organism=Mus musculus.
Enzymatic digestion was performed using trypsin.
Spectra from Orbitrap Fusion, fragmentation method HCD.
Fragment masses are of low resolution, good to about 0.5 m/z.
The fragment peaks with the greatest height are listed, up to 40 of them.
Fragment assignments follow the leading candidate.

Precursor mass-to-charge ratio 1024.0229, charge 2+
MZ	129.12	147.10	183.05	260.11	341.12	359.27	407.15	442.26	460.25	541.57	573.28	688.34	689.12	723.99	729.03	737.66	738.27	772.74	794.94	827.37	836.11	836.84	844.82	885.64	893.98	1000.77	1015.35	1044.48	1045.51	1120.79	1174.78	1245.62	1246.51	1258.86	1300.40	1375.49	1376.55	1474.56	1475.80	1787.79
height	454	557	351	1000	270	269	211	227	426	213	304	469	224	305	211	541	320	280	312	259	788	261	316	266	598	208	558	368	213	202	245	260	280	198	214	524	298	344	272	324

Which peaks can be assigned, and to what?
147.10  y1 +K
260.11  y2 +I
359.27  y3 +V
460.25  y4 +T
573.28  y5 +L
893.98  y15++
1044.48  b8
1246.51  b10 +SD
1375.49  b11 +E
688.34  b11++
1474.56  b12 +V
738.27  b12++
844.82  b14++ +LT
1787.79  b15 +V
129.12  y1-H2O
341.12  y3-H2O
442.26  y4-H2O
1015.35  precursor-H2O++
1045.51  b8 iso1
1376.55  b11 iso1

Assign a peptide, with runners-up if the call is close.
MEEEIRQQSDEVLTVIK
Confidence in the match: 99%

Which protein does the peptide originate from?
Spondin-1 (Spon1, Q8VCC9), residues 268 to 284 (other genes whose proteins hold it: 1).

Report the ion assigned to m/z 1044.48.
The signal at m/z 1044.48 corresponds to b8, namely the first 8 residues (MEEEIRQQ), charge 1+.

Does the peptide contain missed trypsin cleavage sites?
1 in total, after R6.